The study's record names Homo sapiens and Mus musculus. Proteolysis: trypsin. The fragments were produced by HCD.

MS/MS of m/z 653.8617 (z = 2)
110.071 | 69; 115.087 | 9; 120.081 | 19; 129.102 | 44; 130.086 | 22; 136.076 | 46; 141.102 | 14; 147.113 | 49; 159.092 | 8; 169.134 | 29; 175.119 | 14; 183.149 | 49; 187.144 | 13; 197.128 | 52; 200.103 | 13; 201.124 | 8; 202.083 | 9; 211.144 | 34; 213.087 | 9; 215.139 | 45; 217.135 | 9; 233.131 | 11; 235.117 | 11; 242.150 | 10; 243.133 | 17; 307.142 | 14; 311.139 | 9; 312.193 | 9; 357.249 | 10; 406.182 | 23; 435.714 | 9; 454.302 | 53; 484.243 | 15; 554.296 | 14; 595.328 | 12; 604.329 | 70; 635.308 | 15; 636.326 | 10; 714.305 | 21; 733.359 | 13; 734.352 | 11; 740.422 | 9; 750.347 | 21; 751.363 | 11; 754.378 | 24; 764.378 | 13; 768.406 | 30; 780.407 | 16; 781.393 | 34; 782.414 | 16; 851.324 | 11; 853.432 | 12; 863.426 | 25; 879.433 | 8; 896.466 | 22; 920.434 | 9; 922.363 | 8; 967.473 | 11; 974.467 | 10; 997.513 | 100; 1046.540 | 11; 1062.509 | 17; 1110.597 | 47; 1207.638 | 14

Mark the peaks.
y(1)-H2O (129.102); y(1)-NH3 (130.086); y(1) (147.113); a(2) (169.134); b(2) (197.128); int(PIT) (312.193); y(3) (357.249); y(4) (454.302); int(PITQN) (554.296); y(11)-H2O^2+ (595.328); y(11)^2+ (604.329); y(7) (768.406); y(8)-NH3 (879.433); y(8) (896.466); y(9) (997.513); y(10) (1110.597); y(11) (1207.638)

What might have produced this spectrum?
VPITQNPCPPLK, 99%

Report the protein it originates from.
Ig-like domain-containing protein (Q9D8L4, Mus musculus), residues 239 to 250 (other genes whose proteins hold it: 3).